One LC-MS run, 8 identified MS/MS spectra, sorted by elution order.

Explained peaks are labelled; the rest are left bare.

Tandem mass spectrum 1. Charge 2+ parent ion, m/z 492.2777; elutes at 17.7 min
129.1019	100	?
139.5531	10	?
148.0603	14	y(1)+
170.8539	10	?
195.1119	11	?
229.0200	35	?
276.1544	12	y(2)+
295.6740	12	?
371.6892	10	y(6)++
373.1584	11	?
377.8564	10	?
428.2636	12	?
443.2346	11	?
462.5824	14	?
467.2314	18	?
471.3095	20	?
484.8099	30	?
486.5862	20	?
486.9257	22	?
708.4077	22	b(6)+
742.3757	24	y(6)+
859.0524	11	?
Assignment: KLHSEIKE (fairly confident, 90%)

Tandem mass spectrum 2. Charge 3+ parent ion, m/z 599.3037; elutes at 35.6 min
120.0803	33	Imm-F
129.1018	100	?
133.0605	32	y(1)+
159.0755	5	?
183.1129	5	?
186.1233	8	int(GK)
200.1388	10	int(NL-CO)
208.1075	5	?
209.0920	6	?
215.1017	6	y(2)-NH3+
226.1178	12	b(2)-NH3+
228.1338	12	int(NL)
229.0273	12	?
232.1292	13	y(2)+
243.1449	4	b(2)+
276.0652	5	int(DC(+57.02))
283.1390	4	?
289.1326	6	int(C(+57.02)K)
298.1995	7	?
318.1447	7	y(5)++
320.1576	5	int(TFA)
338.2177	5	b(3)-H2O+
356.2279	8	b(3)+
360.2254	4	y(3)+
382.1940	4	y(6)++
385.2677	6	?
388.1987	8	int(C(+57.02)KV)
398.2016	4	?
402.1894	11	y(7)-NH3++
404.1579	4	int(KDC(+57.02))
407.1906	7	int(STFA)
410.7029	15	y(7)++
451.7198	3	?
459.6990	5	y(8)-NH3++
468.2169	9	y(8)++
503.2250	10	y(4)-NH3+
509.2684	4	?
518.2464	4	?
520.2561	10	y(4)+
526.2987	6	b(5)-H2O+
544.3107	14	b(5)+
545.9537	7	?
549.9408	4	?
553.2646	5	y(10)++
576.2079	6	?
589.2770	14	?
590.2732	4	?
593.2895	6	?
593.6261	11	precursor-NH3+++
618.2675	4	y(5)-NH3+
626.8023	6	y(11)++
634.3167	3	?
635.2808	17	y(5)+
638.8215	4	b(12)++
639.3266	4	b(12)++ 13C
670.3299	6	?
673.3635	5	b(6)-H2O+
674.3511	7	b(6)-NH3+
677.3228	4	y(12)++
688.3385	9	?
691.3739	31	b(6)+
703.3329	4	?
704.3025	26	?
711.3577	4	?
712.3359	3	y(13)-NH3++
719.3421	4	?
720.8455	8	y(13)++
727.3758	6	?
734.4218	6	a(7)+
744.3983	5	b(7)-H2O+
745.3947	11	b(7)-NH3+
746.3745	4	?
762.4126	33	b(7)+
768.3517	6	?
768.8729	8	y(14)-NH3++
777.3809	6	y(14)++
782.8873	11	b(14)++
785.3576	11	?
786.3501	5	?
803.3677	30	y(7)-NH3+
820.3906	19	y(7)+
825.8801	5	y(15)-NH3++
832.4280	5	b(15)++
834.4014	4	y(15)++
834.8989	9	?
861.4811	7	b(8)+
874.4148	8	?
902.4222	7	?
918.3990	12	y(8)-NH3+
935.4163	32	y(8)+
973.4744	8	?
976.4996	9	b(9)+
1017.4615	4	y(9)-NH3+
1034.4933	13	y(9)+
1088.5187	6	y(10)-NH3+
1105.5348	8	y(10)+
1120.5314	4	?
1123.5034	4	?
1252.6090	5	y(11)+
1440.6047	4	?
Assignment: KNLSTFAVDGKDC(+57.02)KVN (confident, 99%)

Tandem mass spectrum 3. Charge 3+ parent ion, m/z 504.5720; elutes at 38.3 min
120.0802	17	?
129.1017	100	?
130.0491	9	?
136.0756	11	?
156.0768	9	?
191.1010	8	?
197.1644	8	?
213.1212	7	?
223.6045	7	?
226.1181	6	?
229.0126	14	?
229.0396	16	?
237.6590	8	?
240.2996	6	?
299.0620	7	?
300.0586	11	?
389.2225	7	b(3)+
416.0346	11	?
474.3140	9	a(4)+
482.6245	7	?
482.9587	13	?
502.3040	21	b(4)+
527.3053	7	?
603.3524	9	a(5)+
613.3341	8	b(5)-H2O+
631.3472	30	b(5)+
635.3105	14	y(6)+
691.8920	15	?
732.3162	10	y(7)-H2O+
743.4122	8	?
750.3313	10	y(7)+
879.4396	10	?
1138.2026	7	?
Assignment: KLM(+15.99)IEMDGTENKS (fairly confident, 90%)

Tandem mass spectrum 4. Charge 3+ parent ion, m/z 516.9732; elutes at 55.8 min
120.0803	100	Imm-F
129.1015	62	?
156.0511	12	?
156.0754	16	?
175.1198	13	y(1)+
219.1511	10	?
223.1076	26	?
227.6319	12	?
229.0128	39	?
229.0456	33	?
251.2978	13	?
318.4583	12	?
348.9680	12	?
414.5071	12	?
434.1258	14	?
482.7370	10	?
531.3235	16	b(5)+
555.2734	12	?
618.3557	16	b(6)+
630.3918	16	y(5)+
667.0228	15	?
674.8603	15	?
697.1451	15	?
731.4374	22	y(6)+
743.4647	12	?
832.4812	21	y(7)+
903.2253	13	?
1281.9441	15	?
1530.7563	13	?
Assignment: KGVVFSVTTVDLKR (fairly confident, 90%)

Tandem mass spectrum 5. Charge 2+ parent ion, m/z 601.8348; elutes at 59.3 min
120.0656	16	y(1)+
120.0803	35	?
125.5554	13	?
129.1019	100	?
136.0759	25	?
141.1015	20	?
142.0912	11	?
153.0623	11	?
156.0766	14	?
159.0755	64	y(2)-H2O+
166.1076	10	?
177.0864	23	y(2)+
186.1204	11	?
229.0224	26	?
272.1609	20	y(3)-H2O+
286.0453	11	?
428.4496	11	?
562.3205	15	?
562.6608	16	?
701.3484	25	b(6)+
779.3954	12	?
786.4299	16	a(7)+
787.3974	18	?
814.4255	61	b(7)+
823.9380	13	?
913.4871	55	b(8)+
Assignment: KLSQDEIVLGT (confident, 99%)

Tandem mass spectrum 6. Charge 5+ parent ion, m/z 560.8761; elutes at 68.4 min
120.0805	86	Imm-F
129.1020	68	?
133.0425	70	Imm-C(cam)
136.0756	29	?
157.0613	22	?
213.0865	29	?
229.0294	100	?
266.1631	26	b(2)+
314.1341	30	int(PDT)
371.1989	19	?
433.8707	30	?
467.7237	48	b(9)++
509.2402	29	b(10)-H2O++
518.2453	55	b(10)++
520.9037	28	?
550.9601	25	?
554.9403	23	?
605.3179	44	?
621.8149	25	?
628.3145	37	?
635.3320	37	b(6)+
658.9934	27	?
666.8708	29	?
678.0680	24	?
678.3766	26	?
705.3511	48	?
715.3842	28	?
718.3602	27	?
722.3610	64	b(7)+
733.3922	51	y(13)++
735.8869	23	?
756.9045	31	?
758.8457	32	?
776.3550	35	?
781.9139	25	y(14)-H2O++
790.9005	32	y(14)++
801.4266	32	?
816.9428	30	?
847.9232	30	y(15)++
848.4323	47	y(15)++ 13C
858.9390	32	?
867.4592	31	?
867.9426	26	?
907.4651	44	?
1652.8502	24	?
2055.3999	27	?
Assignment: KHTGPNSPDTANDGFVRLRGLPFGC(+57.02)S (fairly confident, 90%)

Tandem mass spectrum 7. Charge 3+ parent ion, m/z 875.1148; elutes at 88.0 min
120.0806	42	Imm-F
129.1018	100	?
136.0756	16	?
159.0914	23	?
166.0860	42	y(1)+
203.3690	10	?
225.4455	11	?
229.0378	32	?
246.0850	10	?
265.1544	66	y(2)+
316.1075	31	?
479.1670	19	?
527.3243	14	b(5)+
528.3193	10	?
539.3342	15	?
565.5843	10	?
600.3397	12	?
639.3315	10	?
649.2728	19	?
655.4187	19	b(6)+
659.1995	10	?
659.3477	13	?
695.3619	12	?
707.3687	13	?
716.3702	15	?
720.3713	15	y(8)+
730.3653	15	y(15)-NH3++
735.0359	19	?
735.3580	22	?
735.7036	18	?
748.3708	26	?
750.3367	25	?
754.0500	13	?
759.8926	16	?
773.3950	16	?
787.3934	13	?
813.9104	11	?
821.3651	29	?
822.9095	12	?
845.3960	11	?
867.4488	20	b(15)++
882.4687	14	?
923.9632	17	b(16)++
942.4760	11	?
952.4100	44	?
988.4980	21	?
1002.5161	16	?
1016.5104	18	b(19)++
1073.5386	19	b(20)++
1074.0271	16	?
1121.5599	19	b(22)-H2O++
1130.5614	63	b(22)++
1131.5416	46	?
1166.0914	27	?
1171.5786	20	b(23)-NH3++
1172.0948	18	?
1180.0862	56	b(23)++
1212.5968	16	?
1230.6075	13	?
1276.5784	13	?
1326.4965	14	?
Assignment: KVGELKDDDFEKISELGAGNGGVVF (fairly confident, 90%)

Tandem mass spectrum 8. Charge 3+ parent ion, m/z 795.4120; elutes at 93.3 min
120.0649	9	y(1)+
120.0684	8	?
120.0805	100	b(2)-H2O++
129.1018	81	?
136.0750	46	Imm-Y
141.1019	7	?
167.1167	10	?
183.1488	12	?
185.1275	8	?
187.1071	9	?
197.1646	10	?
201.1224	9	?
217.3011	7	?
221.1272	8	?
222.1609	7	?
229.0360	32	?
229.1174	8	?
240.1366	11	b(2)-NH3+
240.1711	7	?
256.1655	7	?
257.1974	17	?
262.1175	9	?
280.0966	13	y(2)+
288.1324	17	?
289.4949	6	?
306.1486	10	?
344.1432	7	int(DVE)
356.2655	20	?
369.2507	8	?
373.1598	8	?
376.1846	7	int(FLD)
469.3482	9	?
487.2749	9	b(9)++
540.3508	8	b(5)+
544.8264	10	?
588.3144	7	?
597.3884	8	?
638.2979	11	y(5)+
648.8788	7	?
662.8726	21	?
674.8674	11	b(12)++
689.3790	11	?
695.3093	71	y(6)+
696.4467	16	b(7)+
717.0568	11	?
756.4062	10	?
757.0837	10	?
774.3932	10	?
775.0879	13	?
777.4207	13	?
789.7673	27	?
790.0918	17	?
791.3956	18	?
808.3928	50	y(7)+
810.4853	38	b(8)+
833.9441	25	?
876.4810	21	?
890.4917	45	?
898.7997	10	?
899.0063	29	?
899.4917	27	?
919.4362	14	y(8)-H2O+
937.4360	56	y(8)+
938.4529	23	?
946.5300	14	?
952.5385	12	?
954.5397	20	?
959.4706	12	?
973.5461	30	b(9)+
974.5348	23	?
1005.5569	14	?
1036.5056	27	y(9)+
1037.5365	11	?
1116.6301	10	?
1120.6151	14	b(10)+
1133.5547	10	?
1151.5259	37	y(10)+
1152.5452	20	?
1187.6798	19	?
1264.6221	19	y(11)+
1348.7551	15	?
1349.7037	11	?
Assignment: KQIVAGVNYFLDVELGRTTC(+57.02)T (confident, 99%)

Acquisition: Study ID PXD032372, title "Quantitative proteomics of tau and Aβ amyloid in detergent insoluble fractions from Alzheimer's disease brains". Organism of origin: Homo sapiens. Experimental condition: material: frontal cortex; clinical group: Alzheimer's disease. Proteins were cut into peptides with Lys-N. Instrument: Orbitrap Eclipse (fragmentation by HCD).